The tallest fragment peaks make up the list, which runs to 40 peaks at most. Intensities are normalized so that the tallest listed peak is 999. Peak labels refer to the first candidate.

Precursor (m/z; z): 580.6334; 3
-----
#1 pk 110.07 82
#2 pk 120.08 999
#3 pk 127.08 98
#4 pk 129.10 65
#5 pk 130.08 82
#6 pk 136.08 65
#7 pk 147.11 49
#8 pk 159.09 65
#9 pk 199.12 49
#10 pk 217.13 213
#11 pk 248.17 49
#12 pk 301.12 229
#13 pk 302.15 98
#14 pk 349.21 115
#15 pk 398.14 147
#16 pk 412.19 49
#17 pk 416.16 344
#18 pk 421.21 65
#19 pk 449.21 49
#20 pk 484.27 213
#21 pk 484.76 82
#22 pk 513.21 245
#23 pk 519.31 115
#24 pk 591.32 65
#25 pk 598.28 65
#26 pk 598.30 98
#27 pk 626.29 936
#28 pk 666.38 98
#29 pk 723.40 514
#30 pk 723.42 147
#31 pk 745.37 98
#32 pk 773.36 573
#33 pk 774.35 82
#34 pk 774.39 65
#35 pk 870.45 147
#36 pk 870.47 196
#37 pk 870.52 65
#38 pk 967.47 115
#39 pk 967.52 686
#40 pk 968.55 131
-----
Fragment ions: y3 +TTK at 349.21, y5 +GL at 519.31, y6 +F at 666.38, y7 +G at 723.40, y8 +F at 870.47, y9 +P at 967.52, y9++ at 484.27, b2 +HY at 301.12, b3 +D at 416.16, b4 +P at 513.21, b5 +L at 626.29, b6 +F at 773.36, y1-H2O at 129.10, y1-NH3 at 130.08, b3-H2O at 398.14, a6 at 745.37, immonium H at 110.07, immonium F at 120.08
Putative peptide: HYDPLFPFGFGLTTK
Probability correct: 99%
Alternatives: none found
Mods: none; Elemental formula: C86H118N18O21; Calculated monoisotopic mass: 1738.8719 Da; Precursor error: +3.7 ppm; Share of listed intensity explained: 75%; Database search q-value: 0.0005; Precursor neutral mass: 1738.878 Da

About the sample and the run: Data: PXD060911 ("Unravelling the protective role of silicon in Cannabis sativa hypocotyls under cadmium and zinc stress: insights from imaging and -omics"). Taxonomy: Cannabis sativa. Sample conditions: material: hypocotyl; treatment: cadmium + silicon. Protease used: trypsin. The spectra come from TripleTOF 6600, and fragmentation was by CID.